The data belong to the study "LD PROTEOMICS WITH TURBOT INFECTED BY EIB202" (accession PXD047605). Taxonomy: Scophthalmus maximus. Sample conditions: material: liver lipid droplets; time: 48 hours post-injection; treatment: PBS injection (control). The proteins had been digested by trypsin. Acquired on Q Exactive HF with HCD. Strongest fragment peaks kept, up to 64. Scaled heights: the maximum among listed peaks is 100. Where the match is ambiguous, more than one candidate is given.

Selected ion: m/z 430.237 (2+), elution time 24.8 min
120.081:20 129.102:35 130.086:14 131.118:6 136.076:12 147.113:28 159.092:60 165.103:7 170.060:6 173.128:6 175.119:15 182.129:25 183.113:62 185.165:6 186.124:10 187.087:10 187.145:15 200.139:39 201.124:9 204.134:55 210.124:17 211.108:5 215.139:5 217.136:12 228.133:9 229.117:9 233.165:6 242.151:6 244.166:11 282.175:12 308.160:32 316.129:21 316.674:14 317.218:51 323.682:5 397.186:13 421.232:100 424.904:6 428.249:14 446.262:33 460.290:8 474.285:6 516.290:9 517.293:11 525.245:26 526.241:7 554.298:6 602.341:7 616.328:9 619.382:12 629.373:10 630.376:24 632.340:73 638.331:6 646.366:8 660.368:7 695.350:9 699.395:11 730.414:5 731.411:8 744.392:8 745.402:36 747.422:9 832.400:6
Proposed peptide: QVWELGK (99%)
Molecular formula: C40H62N10O11; Calculated mass: 858.4600 Da; Share of listed intensity explained: 59%; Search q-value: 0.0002
Ions assigned: 421.232 prec-18(2+), 632.340 y5, 159.092 Imm-W, 204.134 y2, 317.218 y3, 200.139 a2, 129.102 y1-18, 446.262 y4, 308.160 y5-17(2+), 147.113 y1, 525.245 b4-18, 316.129 internal-WE, 210.124 b2-18, 428.249 y4-18, 130.086 y1-17, 316.674 y5(2+), 397.186 b3-17, 186.124 y2-18, 695.350 b6-18, 228.133 b2, 731.411 y6, 638.331 b5-18, 211.108 b2-17